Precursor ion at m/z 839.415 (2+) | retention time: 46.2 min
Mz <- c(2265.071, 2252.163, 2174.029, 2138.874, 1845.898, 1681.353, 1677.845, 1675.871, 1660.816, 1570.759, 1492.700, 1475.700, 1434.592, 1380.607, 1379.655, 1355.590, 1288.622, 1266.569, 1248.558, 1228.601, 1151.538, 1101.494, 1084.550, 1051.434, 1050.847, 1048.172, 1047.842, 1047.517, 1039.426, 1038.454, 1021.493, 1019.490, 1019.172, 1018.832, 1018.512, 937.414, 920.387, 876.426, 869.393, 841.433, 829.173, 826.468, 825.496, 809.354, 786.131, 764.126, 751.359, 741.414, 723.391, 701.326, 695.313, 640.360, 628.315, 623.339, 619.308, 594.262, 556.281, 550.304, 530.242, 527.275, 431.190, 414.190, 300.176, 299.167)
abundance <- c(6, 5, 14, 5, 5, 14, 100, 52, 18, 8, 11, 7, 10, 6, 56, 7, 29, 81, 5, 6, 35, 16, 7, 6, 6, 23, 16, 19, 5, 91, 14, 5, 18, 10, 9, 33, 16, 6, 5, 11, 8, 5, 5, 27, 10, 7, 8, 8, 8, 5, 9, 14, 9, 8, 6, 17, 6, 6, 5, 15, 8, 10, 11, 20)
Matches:
1. NAILDLTQNTYQHF (99%)
Mods: none
Share of listed intensity explained: 46%
Bond coverage: 10 of 13
From protein: Inter-alpha-trypsin inhibitor heavy chain H3 (ITIH3, Q06033)
Position in protein: 482-495
Species: Homo sapiens
Fragment ions:
- 299.167: b3
- 431.190: y3
- 527.275: b5
- 594.262: y4
- 623.339: b6-17
- 640.360: b6
- 695.313: y5
- 723.391: b7-18
- 741.414: b7
- 809.354: y6
- 920.387: y7-17
- 937.414: y7
- 1038.454: y8
- 1084.550: b10
- 1151.538: y9
- 1248.558: y10-18
- 1266.569: y10
- 1379.655: y11
- 1475.700: y12-17
- 1492.700: y12

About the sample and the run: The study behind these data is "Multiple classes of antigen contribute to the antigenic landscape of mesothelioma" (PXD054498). The analysed material came from Homo sapiens. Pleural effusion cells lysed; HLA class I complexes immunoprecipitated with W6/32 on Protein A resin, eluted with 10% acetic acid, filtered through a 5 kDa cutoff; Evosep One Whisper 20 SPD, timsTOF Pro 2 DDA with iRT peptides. Sample conditions: material: pleural effusion cells; clinical group: epithelioid malignant pleural mesothelioma; extract: HLA class I peptides (W6/32 immunoprecipitation). The spectra come from peptides that were not subjected to protease digestion. Spectra from Bruker Daltonics timsTOF series.